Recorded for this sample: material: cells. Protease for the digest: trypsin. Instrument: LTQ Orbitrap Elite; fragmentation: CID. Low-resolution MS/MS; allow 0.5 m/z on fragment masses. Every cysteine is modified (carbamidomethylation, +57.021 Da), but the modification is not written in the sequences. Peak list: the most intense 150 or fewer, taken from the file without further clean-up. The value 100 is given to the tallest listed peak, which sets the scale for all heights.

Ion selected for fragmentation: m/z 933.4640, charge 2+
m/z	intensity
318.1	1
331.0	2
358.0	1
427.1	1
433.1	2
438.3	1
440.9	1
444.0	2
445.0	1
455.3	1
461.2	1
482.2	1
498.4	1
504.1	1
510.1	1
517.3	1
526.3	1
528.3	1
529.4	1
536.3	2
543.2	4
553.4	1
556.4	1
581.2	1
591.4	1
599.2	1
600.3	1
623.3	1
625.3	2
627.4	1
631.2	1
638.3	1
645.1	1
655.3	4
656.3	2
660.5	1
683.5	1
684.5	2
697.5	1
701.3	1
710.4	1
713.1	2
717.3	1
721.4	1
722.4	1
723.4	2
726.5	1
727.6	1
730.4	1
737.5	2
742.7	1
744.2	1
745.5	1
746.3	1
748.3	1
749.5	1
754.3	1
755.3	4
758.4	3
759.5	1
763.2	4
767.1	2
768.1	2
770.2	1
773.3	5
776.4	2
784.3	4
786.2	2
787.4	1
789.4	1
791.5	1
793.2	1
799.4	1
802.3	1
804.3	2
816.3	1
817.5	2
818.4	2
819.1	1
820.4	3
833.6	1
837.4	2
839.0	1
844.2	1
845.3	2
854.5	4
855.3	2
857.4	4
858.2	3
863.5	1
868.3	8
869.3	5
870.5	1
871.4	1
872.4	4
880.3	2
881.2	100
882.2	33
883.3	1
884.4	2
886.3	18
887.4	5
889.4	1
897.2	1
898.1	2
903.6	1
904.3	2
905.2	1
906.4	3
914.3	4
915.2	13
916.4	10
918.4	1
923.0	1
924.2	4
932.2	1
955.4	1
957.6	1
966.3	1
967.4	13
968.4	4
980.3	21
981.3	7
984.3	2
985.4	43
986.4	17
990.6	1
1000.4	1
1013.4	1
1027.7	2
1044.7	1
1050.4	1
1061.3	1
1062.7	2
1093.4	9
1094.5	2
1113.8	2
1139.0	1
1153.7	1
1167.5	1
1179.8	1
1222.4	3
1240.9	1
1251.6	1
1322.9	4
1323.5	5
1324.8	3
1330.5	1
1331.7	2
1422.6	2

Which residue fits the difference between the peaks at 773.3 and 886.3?
Taking the difference yields 113.0, in agreement with leucine or isoleucine (L/I), residue mass 113.1.

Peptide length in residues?
Residues: 16.

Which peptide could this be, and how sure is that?
1. MAQLVTELVPTM[Oxidation]DM[Oxidation]VR | almost certain, 99%

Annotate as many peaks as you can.
543.2 b5, 755.3 b7-18, 773.3 b7, 784.3 y6, 868.3 b8-18, 881.2 y7, 882.2 y7 iso1, 886.3 b8, 887.4 b8 iso1, 967.4 b9-18, 980.3 y8, 981.3 y8 iso1, 985.4 b9, 986.4 b9 iso1, 1093.4 y9, 1094.5 y9 iso1, 1222.4 y10, 1323.5 y11

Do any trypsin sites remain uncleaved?
No site was missed.